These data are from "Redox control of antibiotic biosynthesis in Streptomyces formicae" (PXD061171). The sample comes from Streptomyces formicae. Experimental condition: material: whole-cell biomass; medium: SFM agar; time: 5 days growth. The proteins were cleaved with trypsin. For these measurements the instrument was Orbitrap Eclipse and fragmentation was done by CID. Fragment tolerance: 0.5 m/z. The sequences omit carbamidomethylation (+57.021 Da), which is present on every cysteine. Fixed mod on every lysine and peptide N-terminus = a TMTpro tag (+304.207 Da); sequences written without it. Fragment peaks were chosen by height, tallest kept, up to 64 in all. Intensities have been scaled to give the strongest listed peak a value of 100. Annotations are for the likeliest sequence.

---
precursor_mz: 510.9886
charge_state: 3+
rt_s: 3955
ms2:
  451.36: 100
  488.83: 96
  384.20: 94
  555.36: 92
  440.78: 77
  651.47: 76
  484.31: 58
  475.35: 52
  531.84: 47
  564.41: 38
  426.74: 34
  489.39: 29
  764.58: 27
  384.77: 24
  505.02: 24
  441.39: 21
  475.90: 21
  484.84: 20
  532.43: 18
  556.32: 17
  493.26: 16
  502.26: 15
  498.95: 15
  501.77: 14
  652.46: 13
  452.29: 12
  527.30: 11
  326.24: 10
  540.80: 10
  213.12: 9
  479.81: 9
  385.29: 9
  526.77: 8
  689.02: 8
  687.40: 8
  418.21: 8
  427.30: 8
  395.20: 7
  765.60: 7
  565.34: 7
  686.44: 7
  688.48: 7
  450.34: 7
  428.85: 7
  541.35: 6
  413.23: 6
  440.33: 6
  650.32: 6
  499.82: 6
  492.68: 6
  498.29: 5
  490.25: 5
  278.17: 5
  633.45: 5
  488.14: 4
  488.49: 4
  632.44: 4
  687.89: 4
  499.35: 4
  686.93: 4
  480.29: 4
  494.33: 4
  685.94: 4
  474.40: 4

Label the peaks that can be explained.
451.36  y1
564.41  y2
651.47  y3
326.24  y3^2+
764.58  y4
440.33  y5^2+
488.83  y6^2+
555.36  b2
278.17  b2^2+
384.20  b4^2+
484.31  b6^2+
540.80  b7^2+
633.45  y3-H2O
479.81  y6-H2O^2+
475.35  b6-H2O^2+
531.84  b7-H2O^2+
527.30  a2
505.02  precursor-H2O^3+
452.29  y1 M+1
556.32  b2 M+1
565.34  y2 M+1
765.60  y4 M+1

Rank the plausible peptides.
1. LHPDISIK: very strong

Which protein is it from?
Putative sugar binding secreted protein (KY5_2940, A0A291Q8S2), residues 74 to 81.